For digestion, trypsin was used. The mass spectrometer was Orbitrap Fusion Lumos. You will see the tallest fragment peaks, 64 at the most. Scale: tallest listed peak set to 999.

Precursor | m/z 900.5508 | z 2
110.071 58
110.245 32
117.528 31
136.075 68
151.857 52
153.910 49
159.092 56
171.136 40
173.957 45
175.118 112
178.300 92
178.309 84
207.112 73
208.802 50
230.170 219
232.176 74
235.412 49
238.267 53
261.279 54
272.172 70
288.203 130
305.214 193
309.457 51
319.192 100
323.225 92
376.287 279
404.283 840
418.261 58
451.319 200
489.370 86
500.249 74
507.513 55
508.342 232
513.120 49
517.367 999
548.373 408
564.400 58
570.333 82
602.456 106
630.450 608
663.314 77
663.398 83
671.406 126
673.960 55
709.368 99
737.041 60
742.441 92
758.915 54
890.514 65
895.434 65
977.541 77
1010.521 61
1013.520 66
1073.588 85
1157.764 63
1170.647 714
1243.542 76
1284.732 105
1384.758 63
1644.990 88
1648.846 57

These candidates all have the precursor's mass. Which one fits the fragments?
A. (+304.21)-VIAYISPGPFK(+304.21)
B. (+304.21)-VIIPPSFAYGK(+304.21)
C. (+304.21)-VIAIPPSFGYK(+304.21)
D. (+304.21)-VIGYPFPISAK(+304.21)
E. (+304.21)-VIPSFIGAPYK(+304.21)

B fits best. Count of matched b and y ions: 3 for A, 9 for B, 4 for C, 3 for D and 3 for E.

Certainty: 99%
Assignments:
* 136.075 = imm Y
* 305.214 = tag ion
* 376.287 = a1
* 404.283 = b1
* 451.319 = y1
* 489.370 = a2
* 500.249 = internal-PPSFA
* 508.342 = y2
* 517.367 = b2
* 602.456 = a3
* 630.450 = b3
* 663.314 = internal-PPSFAY
* 671.406 = y3
* 742.441 = y4
* 1073.588 = y7
* 1170.647 = y8